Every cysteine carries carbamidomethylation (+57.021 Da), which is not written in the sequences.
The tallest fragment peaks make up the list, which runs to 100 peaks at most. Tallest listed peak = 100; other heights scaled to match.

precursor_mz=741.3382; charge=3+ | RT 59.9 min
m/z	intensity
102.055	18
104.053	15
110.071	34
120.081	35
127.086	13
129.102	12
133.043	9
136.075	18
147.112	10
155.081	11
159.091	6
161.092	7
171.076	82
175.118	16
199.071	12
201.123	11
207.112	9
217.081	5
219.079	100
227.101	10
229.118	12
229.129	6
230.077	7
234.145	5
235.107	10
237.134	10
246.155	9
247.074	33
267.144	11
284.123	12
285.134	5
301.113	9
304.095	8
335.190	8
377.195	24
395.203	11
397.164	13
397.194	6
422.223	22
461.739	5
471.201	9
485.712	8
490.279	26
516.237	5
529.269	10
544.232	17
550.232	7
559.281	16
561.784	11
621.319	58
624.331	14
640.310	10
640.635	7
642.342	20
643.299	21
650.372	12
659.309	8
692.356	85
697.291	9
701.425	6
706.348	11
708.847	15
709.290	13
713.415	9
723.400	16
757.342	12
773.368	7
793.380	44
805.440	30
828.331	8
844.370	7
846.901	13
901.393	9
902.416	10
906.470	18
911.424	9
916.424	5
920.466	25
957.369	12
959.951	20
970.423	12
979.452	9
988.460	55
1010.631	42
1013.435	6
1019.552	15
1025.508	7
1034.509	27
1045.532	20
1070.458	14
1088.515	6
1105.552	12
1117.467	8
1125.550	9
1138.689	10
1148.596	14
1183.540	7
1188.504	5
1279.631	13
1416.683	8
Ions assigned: 147.112 = y1; 234.145 = y2; 335.190 = y3; 422.223 = y4; 559.281 = y5; 706.348 = y6; 793.380 = y7; 397.194 = y7^2+; 906.470 = y8; 1019.552 = y9; 1148.596 = y10; 1279.631 = y11; 1416.683 = y12; 708.847 = y12^2+; 773.368 = y13^2+; 846.901 = y14^2+; 911.424 = y15^2+; 959.951 = y16^2+; 988.460 = y17^2+; 659.309 = y17^3+; 247.074 = b2; 304.095 = b3; 129.102 = y1-H2O; 902.416 = y15-H2O^2+; 979.452 = y17-H2O^2+; 219.079 = a2; 284.123 = internal GPE; 102.055 = imm(E); 104.053 = imm(M); 110.071 = imm(H); 120.081 = imm(F)
Matches: {"DMGPEFEHMELISFHSTSK": "very high"}
Molecular formula: C97H144N24O32S2
Theoretical neutral mass: 2220.9820 Da
Precursor error: +4.8 ppm
Intensity explained: 37%
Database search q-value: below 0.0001
Protein: alanine transaminase (LOC116300404, A0A6P8ICA3)
Protein positions: 315-333
Observed mass: 2220.993 Da
Order taken from the database: D1-M2

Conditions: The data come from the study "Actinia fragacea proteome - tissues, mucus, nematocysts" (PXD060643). This sample is of Actinia fragacea origin. Experimental condition: material: nematocysts; extract: SDT buffer protein extract, trypsin digest. Peptides were produced with trypsin as the protease. Spectra from Q Exactive HF.